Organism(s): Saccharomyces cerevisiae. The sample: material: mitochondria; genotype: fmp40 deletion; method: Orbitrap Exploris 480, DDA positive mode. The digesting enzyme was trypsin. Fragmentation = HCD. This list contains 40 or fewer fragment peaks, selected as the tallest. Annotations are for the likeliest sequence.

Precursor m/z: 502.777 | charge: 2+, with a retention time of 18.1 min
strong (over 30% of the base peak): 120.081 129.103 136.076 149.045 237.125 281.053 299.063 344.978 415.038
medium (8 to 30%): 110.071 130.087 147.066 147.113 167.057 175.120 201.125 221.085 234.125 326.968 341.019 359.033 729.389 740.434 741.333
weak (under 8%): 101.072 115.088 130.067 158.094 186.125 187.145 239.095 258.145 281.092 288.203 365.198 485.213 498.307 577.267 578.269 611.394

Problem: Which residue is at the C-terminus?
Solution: K, lysine.

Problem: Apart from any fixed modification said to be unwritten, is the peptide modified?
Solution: Negative.

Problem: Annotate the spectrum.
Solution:
imm H 110.071
y1-H2O 129.103
y1-NH3 130.087
imm Y 136.076
y1 147.113
a2 237.125
y4 498.307
y5 611.394
y6 740.434

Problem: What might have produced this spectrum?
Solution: TYEIHTLK
Confidence in the match: very high, 99%

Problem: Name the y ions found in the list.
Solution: y1, y4, y5 and y6.

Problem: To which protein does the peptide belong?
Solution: Mitofusin FZO1 (FZO1, P38297), residues 264 to 271.

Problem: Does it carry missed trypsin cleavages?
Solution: No, none.

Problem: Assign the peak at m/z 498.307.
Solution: Identity of m/z 498.307: y4 - the last 4 residues (HTLK), charge 1+.